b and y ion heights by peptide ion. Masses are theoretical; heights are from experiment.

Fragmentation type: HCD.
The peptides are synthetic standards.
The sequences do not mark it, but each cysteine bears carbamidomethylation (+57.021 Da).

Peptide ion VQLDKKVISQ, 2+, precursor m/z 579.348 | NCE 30
147.076,100 (y1);
228.134,70 (b2);
234.108,54 (y2);
341.218,6 (b3);
347.193,3 (y3);
456.245,4 (b4);
462.797,4 (b8++);
465.785,16 (y8++);
506.314,7 (b9++);
529.814,27 (y9++);
574.356,5 (y5);
702.451,8 (y6);
712.435,6 (b6);
811.504,11 (b7);
817.478,21 (y7);
924.588,23 (b8);
930.562,54 (y8);
1011.620,4 (b9)

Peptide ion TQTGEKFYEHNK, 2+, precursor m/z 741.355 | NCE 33
147.113,10 (y1);
230.114,100 (b2);
261.156,58 (y2);
331.161,16 (b3);
388.183,7 (b4);
398.215,40 (y3);
517.225,8 (b5);
527.257,15 (y4);
576.278,5 (y9++);
611.280,23 (b10++);
626.801,40 (y10++);
645.320,4 (b6);
668.302,23 (b11++);
690.321,23 (y5);
690.831,12 (y11++);
792.389,11 (b7);
837.389,36 (y6);
955.452,7 (b8);
965.484,27 (y7);
1084.495,19 (b9);
1094.526,7 (y8);
1151.548,38 (y9);
1221.553,17 (b10);
1252.596,69 (y10)

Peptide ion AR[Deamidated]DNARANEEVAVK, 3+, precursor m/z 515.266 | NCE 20
147.113,1 (y1);
229.130,8 (b2);
344.156,1 (b3);
416.287,2 (y4);
508.280,4 (y9++);
543.799,5 (y10++);
545.329,2 (y5);
600.820,11 (y11++);
649.808,3 (b12++);
658.334,100 (y12++);
674.372,1 (y6);
736.876,2 (y13++)

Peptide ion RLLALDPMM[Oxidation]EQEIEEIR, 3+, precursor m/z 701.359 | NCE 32
175.119,14 (y1);
288.203,14 (y2);
341.716,2 (b6++);
383.277,4 (b3);
390.242,18 (b7++);
417.246,11 (y3);
454.314,8 (b4);
529.280,2 (b9++);
546.288,25 (y4);
567.398,18 (b5);
659.372,30 (y5);
682.425,100 (b6);
710.826,10 (y11++);
722.352,1 (b12++);
779.477,10 (b7);
788.415,34 (y6);
910.518,31 (b8);
916.473,19 (y7);
1045.516,22 (y8);
1057.553,7 (b9);
1186.596,4 (b10);
1192.551,11 (y9)

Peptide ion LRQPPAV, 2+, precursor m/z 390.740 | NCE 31
118.086,22 (y1);
248.156,14 (b4++);
270.192,11 (b2);
286.176,7 (y3);
296.682,4 (b5++);
332.200,2 (b6++);
383.229,5 (y4);
398.251,100 (b3);
495.304,7 (b4);
592.357,2 (b5);
663.394,34 (b6);
667.389,3 (y6)

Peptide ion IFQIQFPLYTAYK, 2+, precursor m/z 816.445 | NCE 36
147.113,18 (y1);
261.160,63 (b2);
310.176,30 (y2);
381.213,25 (y3);
389.218,100 (b3);
428.234,4 (y7++);
482.261,51 (y4);
645.324,33 (y5);
758.408,7 (y6);
777.429,2 (b6);
855.461,96 (y7);
1002.529,44 (y8);
1130.588,15 (y9);
1243.672,16 (y10);
1371.731,2 (y11)

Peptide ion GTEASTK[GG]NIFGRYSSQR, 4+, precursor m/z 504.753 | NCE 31
159.076,15 (b2);
175.119,5 (y1);
288.119,4 (b3);
359.156,3 (b4);
390.210,2 (y3);
398.707,1 (y6++);
427.217,23 (y7++);
477.242,4 (y4);
490.592,2 (y11+++);
500.752,100 (y8++);
524.274,8 (y12+++);
553.285,9 (y13+++);
557.294,33 (y9++);
576.964,7 (y14+++);
614.315,83 (y10++);
640.305,3 (y5);
735.384,15 (y11++);
785.908,13 (y12++);
789.374,2 (b7);
829.424,15 (y13++);
864.942,3 (y14++);
903.417,2 (b8)

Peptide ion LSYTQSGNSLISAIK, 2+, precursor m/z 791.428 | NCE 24
147.113,16 (y1);
201.123,12 (b2);
260.197,11 (y2);
331.234,10 (y3);
364.187,9 (b3);
418.266,48 (y4);
465.234,24 (b4);
531.350,15 (y5);
559.314,10 (y11++);
593.293,15 (b5);
609.838,19 (y12++);
644.434,7 (y6);
680.325,9 (b6);
691.370,35 (y13++);
731.466,12 (y7);
734.886,9 (y14++);
737.346,1 (b7);
845.509,10 (y8);
851.389,2 (b8);
902.531,52 (y9);
938.421,2 (b9);
989.563,100 (y10);
1051.505,3 (b10);
1117.621,47 (y11);
1164.589,6 (b11);
1218.669,38 (y12);
1251.622,1 (b12);
1322.659,2 (b13);
1381.732,7 (y13);
1435.743,2 (b14);
1468.764,3 (y14)